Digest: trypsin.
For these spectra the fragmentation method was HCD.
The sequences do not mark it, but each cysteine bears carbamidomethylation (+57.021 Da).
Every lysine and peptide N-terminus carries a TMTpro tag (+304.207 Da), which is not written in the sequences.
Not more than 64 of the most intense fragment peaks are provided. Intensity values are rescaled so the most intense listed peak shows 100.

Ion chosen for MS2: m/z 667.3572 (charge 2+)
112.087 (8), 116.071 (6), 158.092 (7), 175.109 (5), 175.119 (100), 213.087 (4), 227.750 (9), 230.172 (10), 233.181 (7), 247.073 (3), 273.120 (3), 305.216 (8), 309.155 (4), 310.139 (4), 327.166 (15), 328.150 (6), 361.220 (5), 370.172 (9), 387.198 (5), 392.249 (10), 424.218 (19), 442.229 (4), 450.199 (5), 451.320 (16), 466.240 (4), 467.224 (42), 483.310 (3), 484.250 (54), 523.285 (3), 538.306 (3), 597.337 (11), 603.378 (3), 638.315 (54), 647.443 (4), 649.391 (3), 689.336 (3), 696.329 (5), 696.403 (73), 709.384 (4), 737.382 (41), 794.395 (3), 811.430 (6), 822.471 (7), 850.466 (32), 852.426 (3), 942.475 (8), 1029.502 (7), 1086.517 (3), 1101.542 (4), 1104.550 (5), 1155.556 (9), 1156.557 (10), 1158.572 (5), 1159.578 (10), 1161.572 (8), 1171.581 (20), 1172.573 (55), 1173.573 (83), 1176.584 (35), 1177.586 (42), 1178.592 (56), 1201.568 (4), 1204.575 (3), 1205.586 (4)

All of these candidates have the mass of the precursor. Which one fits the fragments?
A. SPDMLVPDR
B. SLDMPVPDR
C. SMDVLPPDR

The answer is SMDVLPPDR, option C.

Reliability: 99%
Labelled peaks:
112.087 R-NH3 immonium
158.092 y(1)-NH3
175.119 y(1)
213.087 int PD
247.073 int MD
273.120 y(2)-NH3
305.216 cleaved tag
310.139 int PPD
370.172 y(3)-NH3
387.198 y(3)
392.249 b(1)
466.240 y(4)-H2O
467.224 y(4)-NH3
484.250 y(4)
523.285 b(2)
597.337 y(5)
638.315 b(3)
696.403 y(6)
709.384 a(4)
737.382 b(4)
811.430 y(7)
822.471 a(5)
850.466 b(5)
942.475 y(8)